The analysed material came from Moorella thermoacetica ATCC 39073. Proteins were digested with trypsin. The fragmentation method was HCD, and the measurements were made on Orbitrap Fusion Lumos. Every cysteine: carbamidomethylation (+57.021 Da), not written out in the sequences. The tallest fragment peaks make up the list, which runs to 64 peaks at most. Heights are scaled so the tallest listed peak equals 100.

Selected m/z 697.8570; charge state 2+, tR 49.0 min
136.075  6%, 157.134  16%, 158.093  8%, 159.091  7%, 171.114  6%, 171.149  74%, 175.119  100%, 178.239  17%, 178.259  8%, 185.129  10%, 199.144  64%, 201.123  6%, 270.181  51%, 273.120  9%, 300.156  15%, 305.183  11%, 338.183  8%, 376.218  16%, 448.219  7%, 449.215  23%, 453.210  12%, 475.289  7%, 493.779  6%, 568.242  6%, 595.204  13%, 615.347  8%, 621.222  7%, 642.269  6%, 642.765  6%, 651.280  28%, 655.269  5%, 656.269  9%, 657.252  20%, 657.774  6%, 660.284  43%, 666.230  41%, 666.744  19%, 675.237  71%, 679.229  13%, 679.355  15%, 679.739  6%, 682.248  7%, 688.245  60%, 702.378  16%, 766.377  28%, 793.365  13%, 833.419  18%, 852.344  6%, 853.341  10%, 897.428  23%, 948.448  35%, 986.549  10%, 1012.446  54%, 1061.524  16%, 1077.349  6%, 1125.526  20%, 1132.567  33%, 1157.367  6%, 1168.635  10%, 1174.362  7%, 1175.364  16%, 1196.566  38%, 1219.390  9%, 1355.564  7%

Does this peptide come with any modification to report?
Yes, list oxidation on M9.

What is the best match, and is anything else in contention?
1. VVALDMSGM(ox)VAGTK	0.99

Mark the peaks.
y3+ at 305.183; y4+ at 376.218; y5+ at 475.289; y8+ at 766.377; y9+ at 897.428; y9++ at 449.215; y10+ at 1012.446; y11+ at 1125.526; y12+ at 1196.566; b2+ at 199.144; b3+ at 270.181; y7-CH4SO+ at 615.347; y8-CH4SO+ at 702.378; y9-CH4SO+ at 833.419; y10-CH4SO+ at 948.448; y11-CH4SO+ at 1061.524; y12-CH4SO+ at 1132.567; a2+ at 171.149; int(ALD) at 300.156

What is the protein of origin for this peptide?
ATPases with chaperone activity, ATP-binding subunit (Moth_0162, Q2RM39), residues 270 to 283 (shared; other genes: 1).

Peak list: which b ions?
b2 and b3.

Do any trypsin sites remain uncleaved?
Count: 0.

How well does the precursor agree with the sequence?
theoretical_mz=697.8545; error=+3.5 ppm.